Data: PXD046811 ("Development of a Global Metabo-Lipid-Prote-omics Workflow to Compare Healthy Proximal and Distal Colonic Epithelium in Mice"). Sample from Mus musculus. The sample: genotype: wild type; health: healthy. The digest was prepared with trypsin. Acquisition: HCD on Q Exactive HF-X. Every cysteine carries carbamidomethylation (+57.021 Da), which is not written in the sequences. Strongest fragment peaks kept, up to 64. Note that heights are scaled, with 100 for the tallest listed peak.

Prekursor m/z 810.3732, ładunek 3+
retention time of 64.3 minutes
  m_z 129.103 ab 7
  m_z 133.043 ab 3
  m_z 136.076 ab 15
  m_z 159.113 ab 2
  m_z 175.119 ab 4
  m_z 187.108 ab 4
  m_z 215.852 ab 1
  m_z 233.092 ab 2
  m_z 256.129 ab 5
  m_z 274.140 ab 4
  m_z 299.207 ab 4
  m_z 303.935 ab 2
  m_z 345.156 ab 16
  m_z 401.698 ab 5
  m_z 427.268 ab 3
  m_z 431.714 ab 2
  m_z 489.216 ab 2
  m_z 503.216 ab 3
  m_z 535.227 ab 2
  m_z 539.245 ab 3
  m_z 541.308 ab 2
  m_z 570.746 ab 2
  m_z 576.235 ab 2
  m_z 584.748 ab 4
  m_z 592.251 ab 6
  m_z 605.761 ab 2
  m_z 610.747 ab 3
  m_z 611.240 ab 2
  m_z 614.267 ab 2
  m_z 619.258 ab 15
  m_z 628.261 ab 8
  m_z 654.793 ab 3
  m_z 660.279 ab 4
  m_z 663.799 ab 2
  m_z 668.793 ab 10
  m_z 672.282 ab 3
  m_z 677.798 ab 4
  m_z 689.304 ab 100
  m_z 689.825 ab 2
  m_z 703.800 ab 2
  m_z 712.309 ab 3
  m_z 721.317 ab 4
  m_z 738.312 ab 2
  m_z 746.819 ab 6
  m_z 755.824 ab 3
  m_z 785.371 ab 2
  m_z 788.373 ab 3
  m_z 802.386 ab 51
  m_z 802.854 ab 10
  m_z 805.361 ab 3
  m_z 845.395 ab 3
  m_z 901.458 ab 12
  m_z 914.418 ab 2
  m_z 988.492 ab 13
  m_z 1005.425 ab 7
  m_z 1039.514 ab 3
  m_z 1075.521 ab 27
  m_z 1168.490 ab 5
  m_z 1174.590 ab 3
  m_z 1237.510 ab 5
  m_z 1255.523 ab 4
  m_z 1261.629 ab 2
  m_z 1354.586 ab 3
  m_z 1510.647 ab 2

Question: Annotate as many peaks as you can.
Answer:
  175.119 y1
  535.227 y4
  592.251 y5
  689.304 y6
  345.156 y6++
  802.386 y7
  401.698 y7++
  901.458 y8
  988.492 y9
  1075.521 y10
  1174.590 y11
  1261.629 y12
  299.207 b3
  427.268 b4
  541.308 b5
  788.373 b7
  845.395 b8
  1005.425 b9
  503.216 b9++
  1168.490 b10
  584.748 b10++
  1255.523 b11
  628.261 b11++
  1354.586 b12
  677.798 b12++
  721.317 b13++
  672.282 y6-NH3
  576.235 b10-NH3++
  1237.510 b11-H2O
  619.258 b11-H2O++
  668.793 b12-H2O++
  712.309 b13-H2O++
  1510.647 b14-H2O
  755.824 b14-H2O++
  805.361 b15-H2O++
  159.113 int(SV-CO)
  187.108 int(SV)
  256.129 int(SVS-H2O)
  274.140 int(SVS)
  133.043 imm(C(cam))
  136.076 imm(Y)

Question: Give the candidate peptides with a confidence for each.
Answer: KAVQNSCGCYSVSSVLPGCAER
Probability: 99%
Lower-ranked matches: none

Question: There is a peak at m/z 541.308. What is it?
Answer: At m/z 541.308: b5, corresponding to the first 5 residues (KAVQN), charge 1+.